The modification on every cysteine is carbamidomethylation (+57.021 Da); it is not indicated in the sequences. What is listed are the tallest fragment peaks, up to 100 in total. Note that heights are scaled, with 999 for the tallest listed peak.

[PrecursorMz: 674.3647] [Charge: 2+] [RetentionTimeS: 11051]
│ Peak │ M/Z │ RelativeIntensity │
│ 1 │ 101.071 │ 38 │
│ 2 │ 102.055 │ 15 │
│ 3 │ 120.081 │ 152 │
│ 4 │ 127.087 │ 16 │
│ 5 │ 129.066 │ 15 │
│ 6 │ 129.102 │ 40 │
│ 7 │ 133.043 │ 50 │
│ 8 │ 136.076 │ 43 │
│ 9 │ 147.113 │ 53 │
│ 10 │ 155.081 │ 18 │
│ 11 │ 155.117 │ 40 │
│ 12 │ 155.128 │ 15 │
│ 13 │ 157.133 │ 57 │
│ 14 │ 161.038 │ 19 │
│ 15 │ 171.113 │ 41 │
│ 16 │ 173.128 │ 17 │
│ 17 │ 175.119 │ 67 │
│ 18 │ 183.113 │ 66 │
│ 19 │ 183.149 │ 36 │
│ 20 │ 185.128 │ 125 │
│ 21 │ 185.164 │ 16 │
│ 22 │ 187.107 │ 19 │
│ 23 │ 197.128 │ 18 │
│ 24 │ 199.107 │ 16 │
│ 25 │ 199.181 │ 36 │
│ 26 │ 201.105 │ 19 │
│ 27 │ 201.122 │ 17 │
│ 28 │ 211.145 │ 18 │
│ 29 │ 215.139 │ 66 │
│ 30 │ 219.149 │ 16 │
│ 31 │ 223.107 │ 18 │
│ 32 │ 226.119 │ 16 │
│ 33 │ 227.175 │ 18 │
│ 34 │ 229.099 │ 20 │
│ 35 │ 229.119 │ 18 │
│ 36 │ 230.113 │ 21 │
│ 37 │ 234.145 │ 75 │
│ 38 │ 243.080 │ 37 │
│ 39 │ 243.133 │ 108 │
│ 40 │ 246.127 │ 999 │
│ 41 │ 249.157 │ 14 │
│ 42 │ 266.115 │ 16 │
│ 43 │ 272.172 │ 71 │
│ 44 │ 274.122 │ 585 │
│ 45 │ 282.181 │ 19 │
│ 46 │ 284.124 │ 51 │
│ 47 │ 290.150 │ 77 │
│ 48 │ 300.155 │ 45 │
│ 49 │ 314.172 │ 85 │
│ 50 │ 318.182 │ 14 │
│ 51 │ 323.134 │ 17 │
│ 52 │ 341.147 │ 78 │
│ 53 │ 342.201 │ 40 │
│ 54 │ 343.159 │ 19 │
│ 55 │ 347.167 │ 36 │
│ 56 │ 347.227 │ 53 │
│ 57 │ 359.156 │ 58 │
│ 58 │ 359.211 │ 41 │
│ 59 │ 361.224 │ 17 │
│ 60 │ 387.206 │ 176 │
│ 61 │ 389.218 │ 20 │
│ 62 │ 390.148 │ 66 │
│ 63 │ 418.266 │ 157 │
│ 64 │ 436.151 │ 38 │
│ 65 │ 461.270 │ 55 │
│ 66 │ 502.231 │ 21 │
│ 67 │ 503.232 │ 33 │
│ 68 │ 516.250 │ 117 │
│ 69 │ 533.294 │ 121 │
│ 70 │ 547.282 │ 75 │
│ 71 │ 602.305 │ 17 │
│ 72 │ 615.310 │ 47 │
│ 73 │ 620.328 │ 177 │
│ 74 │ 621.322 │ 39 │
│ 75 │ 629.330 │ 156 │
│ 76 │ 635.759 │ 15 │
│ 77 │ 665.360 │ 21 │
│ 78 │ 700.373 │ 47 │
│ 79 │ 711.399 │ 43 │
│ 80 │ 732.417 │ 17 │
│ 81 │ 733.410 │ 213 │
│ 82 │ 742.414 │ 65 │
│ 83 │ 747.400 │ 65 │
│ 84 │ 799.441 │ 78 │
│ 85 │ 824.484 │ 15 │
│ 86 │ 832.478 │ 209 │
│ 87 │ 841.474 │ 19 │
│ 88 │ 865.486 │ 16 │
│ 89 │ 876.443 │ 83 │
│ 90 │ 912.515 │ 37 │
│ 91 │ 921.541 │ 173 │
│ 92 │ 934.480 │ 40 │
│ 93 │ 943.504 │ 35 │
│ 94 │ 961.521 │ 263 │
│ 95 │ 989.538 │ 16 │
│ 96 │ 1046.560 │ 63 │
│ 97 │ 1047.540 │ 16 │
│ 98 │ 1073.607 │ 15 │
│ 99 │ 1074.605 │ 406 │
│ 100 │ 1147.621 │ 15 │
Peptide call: CIIEVLSN(+0.98)ALSK
Confidence: 99%
Next best: none found
Precursor mass error: +2.4 ppm; Share of listed intensity explained: 62%; Bond coverage: 10 of 11; Source protein: Secretogranin-1 (CHGB, P05060); Position in protein: 36-47; Residues whose order the peaks leave open: C1-I2
Labelled peaks: 102.055 (E immonium); 129.102 (y1-H2O); 133.043 (a1); 147.113 (y1); 157.133 (AL-CO internal); 173.128 (LS-CO internal); 183.113 (LS-H2O internal); 185.128 (AL internal); 199.181 (II-CO internal); 201.122 (LS internal); 215.139 (IE-CO internal); 227.175 (II internal); 229.119 (EV internal); 234.145 (y2); 243.133 (IE internal); 246.127 (a2); 274.122 (b2); 300.155 (N(+0.98)AL internal); 342.201 (IEV internal); 347.227 (y3); 359.211 (a3); 387.206 (b3); 418.266 (y4); 516.250 (b4); 533.294 (y5); 620.328 (y6); 665.360 (precursor-H2O²⁺); 733.410 (y7); 832.478 (y8); 943.504 (y9-H2O); 961.521 (y9); 1074.605 (y10)

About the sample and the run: organism=Homo sapiens. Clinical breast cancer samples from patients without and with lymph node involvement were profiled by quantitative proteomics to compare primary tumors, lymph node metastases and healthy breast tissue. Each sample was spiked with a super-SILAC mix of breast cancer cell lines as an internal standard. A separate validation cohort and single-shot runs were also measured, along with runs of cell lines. The peptides result from digestion with trypsin. The experiment used HCD for fragmentation.